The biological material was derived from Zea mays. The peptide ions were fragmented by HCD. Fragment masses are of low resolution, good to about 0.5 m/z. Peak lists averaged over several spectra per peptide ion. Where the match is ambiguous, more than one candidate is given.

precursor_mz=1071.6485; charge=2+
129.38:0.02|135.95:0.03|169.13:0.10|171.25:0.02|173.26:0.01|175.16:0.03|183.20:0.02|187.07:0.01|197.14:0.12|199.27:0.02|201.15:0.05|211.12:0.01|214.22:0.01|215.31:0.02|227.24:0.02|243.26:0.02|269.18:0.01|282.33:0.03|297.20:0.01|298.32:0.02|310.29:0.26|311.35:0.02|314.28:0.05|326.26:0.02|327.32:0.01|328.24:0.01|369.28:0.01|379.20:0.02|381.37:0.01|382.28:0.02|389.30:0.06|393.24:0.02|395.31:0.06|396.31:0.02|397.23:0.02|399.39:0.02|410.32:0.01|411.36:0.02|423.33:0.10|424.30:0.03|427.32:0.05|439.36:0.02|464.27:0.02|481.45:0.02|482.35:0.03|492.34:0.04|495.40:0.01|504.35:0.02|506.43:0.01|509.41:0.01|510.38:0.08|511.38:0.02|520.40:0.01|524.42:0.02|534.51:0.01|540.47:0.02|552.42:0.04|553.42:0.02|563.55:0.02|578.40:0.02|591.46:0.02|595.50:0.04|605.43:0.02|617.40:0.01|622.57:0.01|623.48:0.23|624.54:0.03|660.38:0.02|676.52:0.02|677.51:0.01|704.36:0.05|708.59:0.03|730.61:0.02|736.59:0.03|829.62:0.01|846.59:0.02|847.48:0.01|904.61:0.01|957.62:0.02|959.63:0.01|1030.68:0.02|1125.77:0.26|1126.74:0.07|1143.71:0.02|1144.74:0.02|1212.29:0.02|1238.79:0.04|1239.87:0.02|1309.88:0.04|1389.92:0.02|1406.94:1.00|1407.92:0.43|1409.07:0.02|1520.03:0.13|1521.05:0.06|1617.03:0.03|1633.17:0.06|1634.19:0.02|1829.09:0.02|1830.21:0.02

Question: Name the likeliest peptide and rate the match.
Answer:
* EAIPVLLPALPAQVLLDTLR	near certain, 99%

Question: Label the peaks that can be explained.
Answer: y1 (175.16); b2-H2O (183.20); b2 (201.15); b3 (314.28); y3 (389.30); b4 (411.36); a5 (482.35); b5-H2O (492.34); b5 (510.38); b5 M+1 (511.38); a6 (595.50); b6-H2O (605.43); b6 (623.48); b6 M+1 (624.54); a7 (708.59); b7 (736.59); y7 (829.62); y10 (1125.77); y10 M+1 (1126.74); y11 (1238.79); y11 M+1 (1239.87); y12 (1309.88); y13 (1406.94); y13 M+1 (1407.92); y14 (1520.03); y14 M+1 (1521.05); y15 (1633.17); y15 M+1 (1634.19); y17 (1829.09); y17 M+1 (1830.21)